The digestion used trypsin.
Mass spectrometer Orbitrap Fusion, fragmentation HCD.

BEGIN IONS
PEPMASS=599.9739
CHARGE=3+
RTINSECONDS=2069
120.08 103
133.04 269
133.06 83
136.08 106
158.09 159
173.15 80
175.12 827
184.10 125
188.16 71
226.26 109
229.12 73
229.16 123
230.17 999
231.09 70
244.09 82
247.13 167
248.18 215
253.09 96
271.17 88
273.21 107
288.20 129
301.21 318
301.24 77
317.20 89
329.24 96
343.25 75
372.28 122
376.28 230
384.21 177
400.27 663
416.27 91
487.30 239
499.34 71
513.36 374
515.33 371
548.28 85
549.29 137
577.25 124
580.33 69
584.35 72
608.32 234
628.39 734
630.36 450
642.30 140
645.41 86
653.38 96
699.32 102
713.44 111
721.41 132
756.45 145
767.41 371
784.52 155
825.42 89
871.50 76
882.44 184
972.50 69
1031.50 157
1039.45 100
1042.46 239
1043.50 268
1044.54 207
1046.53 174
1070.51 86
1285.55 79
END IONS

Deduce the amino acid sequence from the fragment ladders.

The precursor's neutral mass is 1796.900 Da, given m/z 599.9739 and charge 3+.

The y-ion series, read from the C-terminus, with a start of 19.018 (water plus a proton):
y1 175.12: +156.10 = R
y2 288.20: +113.08 = L/I
y4 515.33: +227.13 = tentatively A + R, or L/I + N, or Q + V, order unknown
y5 630.36: +115.03 = D
y6 767.41: +137.05 = H
y7 882.44: +115.03 = maybe D
y8 1042.46: +160.02 = C(+57.02)
y10 1285.55: +243.09 = tentatively D + Q, or E + N, or G + W, order unknown
Mass difference, last y ion to MH+: 512.36 = residues not identified by this step

b series read N-terminus first; origin at a proton (1.007):
b1 301.21: +300.20 = A with the terminal +229.16
b2 400.27: +99.06 = V
b3 513.36: +113.09 = L/I
b4 628.39: +115.03 = D
b5 756.45: +128.06 = Q
b7 1031.50: +275.05 = tentatively C(+57.02) + D, order unknown

Combined: [TMT6plex]-AVLDQC[Carbamidomethyl]<gap 115.03>HD<gap 227.13>LR. These steps give only the mass of each gap. L is written for L/I.

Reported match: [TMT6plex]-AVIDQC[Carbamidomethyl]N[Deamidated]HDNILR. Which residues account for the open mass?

115.03 Da is N[Deamidated], whose residues add up to 115.027.
227.13 Da is NI, whose residues add up to 227.127.
The peptide's calculated mass is 1796.904 Da.

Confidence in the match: high, 99%
Peak annotations: immonium C(cam) = 133.04; y1-NH3 = 158.09; y1 = 175.12; internal-ID = 229.12; cleaved tag = 230.17; internal-N[Deamidated]H = 253.09; y2-NH3 = 271.17; a1 = 273.21; y2 = 288.20; b1 = 301.21; a2 = 372.28; y6++ = 384.21; b2 = 400.27; b3 = 513.36; y4 = 515.33; y9-NH3++ = 577.25; b4 = 628.39; y5 = 630.36; b9++ = 642.30; b10++ = 699.32; b5 = 756.45; y6 = 767.41; y7 = 882.44; b7 = 1031.50; y8 = 1042.46; y10 = 1285.55